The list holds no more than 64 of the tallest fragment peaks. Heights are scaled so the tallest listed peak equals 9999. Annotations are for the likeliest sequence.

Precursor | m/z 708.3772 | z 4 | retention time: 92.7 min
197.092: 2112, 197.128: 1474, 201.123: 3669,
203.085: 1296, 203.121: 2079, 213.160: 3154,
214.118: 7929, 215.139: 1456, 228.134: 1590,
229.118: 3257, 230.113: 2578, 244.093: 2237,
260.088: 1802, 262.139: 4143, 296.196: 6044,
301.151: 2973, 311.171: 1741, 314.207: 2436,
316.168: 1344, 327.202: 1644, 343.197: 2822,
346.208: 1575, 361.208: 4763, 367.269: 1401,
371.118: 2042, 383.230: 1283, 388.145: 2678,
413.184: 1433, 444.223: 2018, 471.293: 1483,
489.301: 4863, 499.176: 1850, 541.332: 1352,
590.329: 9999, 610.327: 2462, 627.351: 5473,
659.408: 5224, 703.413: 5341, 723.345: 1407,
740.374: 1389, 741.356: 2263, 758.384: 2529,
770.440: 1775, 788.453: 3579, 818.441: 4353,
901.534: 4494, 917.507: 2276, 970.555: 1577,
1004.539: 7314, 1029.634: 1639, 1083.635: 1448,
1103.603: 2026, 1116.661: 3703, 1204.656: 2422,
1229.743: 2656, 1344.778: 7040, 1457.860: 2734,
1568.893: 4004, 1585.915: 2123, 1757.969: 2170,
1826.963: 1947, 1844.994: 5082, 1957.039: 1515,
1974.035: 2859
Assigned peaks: 197.092 (b2-NH3), 197.128 (int. LT-H2O), 201.123 (int. LS), 203.085 (int. AM), 214.118 (b2), 215.139 (int. LT), 228.134 (int. NL), 229.118 (int. VE), 230.113 (int. TQ), 244.093 (int. DQ), 260.088 (int. SGD), 262.139 (y2), 301.151 (int. TQA), 327.202 (b3), 343.197 (y3-H2O), 361.208 (y3), 388.145 (int. SGDQ), 471.293 (y4-H2O), 489.301 (y4), 627.351 (b6), 659.408 (y6), 740.374 (b7-H2O), 741.356 (b7-NH3), 758.384 (b7), 770.440 (y7-H2O), 788.453 (y7), 901.534 (y8), 1029.634 (y9), 1116.661 (y10), 1229.743 (y11), 1344.778 (y12), 1457.860 (y13), 1568.893 (y14-NH3), 1585.915 (y14), 1757.969 (y16), 1844.994 (y17), 1974.035 (y18)
Putative peptide: VNLTQAMVESGDQIDLSKIEGIKVDK, near certain
Chemical formula: C121H208N32O43S; Precursor error: +0.1 ppm; Share of listed intensity explained: 61%; Cleavages seen: 19 of 25
Likely also present: VLTVSVDLPFAQK, 2+, precursor 708.91. Ions: 213.160 (b2), 314.207 (b3), 346.208 (y3), 590.329 (y5), 703.413 (y6), 818.441 (y7), 917.507 (y8), 1004.539 (y9), 1103.603 (y10), 1204.656 (y11)

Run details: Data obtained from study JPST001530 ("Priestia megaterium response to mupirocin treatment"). The sample analysed here came from Priestia megaterium NBRC 15308 = ATCC 14581. Sample conditions: strain: NBRC 15308 (ATCC 14581). Peptides were produced with trypsin as the protease. Spectra from Q Exactive.